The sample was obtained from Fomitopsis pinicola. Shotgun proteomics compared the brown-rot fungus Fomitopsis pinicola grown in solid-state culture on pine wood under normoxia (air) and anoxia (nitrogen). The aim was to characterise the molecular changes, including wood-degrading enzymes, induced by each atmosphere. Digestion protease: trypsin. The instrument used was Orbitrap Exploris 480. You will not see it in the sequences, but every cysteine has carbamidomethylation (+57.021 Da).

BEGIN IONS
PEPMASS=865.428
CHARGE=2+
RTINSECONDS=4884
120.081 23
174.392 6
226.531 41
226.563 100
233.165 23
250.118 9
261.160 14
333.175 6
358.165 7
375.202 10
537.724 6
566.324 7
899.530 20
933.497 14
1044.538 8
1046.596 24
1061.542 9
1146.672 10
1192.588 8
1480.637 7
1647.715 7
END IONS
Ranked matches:
1) FLNYMQGLDTTLGEK | probable, 90%
Modified residues: none
Molecular formula: C77H120N18O25S
Backbone bonds with an ion: 6 of 14
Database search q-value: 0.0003
From protein: RRM domain-containing protein (FOMPIDRAFT_1024540, S8E0B1)
Neutral mass: 1728.841 Da
Order taken from the database: F1-L2, G7-L12, G13-K15
Peak labels:
immonium F	120.08
a2	233.17
b2	261.16
y3	333.18
b3	375.20
y9	933.50
y10	1061.54
y11	1192.59